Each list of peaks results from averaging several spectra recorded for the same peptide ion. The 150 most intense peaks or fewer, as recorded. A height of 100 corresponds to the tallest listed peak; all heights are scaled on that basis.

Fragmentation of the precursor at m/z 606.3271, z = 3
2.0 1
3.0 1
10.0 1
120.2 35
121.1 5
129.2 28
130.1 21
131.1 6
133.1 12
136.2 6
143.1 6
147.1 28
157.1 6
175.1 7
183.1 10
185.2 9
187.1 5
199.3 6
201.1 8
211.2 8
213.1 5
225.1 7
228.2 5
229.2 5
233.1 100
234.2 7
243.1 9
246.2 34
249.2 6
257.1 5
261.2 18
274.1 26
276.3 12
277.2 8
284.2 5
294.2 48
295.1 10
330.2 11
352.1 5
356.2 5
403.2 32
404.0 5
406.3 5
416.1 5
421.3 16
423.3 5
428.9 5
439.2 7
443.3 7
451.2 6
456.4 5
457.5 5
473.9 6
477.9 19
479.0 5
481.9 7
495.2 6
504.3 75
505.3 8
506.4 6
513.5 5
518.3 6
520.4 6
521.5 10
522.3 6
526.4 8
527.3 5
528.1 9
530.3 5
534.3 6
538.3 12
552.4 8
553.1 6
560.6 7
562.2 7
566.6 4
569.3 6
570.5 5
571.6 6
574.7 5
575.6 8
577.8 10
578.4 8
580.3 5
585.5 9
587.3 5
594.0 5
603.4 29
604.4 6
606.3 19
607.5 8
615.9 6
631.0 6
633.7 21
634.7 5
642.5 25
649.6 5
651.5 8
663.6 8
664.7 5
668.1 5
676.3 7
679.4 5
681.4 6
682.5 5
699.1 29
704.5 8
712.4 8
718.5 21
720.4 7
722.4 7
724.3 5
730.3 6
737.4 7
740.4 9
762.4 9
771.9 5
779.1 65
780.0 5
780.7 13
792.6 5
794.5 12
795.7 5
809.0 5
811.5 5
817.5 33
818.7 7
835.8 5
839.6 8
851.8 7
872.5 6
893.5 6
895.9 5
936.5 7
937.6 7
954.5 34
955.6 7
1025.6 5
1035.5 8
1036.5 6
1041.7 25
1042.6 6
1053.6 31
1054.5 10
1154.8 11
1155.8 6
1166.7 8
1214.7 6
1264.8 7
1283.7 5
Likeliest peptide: FLC[Carbamidomethyl]LELSHVDVPIFK, very strong
PTMs: carbamidomethylation on C3
Chemical formula: C86H133N19O22S
Calculated mass: 1815.9593 Da
Residues the ladder does not order: F1-L2, P12-I13
Peak assignments:
- y1, 147.1
- y2, 294.2
- y4, 504.3
- y5, 603.4
- y6, 718.5
- y7, 817.5
- y8, 954.5
- y8²⁺, 477.9
- y9, 1041.7
- y9²⁺, 521.5
- y10²⁺, 577.8
- y11, 1283.7
- y11²⁺, 642.5
- y12²⁺, 699.1
- y13²⁺, 779.1
- b2, 261.2
- b3, 421.3
- b3²⁺, 211.2
- b4, 534.3
- b10, 1214.7
- b13²⁺, 762.4
- y1-H2O, 129.2
- y2-H2O, 276.3
- y5-H2O, 585.5
- b2-H2O, 243.1
- b3-H2O, 403.2
- a2, 233.1
- F immonium, 120.2
- b3-H2O iso1, 404.0
- y4 iso1, 505.3
- y5 iso1, 604.4
- y7 iso1, 818.7
- y8 iso1, 955.6
- y9 iso1, 1042.6

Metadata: This sample is of Zea mays origin. Precursor fragmentation: HCD. Fragment tolerance: 0.5 m/z.